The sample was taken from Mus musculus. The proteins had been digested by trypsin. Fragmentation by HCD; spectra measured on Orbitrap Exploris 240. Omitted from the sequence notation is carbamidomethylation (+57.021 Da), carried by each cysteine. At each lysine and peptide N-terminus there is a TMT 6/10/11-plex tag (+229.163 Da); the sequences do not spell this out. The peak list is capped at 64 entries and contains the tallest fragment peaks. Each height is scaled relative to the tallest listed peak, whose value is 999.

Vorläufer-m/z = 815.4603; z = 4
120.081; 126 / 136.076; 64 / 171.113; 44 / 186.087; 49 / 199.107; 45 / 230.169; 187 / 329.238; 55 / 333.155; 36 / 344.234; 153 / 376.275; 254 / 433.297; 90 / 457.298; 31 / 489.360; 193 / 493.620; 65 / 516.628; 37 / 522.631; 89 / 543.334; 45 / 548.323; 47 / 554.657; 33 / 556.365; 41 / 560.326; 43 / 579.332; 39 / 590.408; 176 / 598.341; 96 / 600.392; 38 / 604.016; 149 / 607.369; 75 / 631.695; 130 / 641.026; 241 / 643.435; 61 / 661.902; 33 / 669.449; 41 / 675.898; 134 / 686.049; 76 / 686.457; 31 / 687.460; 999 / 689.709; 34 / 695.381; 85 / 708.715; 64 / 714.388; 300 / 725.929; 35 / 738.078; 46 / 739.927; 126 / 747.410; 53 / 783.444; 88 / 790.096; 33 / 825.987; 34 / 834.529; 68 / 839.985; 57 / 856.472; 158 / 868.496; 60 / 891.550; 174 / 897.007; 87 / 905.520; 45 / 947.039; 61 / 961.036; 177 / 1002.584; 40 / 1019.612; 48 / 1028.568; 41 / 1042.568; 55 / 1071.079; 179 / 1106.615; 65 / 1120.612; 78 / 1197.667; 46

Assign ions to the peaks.
y1+ +K at 376.275, y2+ +I at 489.360, y3+ +T at 590.408, y4+ +P at 687.460, y4++ at 344.234, y5+ +F at 834.529, y6+ +G at 891.550, y7+ +Q at 1019.612, b1+ +V at 329.238, b3+ +GA at 457.298, b4+ +V at 556.365, b7+ +NAD at 856.472, b8++ +K at 607.369, b9++ +H at 675.898, b10++ +Q at 739.927, b10+++ at 493.620, b11++ +S at 783.444, b11+++ at 522.631, b12++ +L at 839.985, b12+++ at 560.326, b13++ +G at 868.496, b13+++ at 579.332, b14++ +G at 897.007, b14+++ at 598.341, b15++ +Q at 961.036, b15+++ at 641.026, b16++ +Y at 1042.568, b16+++ at 695.381, b17++ +G at 1071.079, b17+++ at 714.388, b18++ +V at 1120.612, b18+++ at 747.410, b19+++ +Q at 790.096, y4-H2O+ at 669.449, y7-NH3+ at 1002.584, internal AV at 171.113, internal NA at 186.087, internal PT at 199.107, internal QGF at 333.155, imm(F) at 120.081, imm(Y) at 136.076, intact tag at 230.169

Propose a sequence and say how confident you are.
VGAVNADKHQSLGGQYGVQGFPTIK
Confidence: 99%

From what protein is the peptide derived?
Protein disulfide-isomerase A6 (Pdia6, Q922R8), residues 78 to 102.

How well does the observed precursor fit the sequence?
m/z (calc) = 815.4605; error = -0.3 ppm.

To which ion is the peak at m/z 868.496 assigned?
m/z 868.496 is b13++: the first 13 residues (VGAVNADKHQSLG), charge 2+.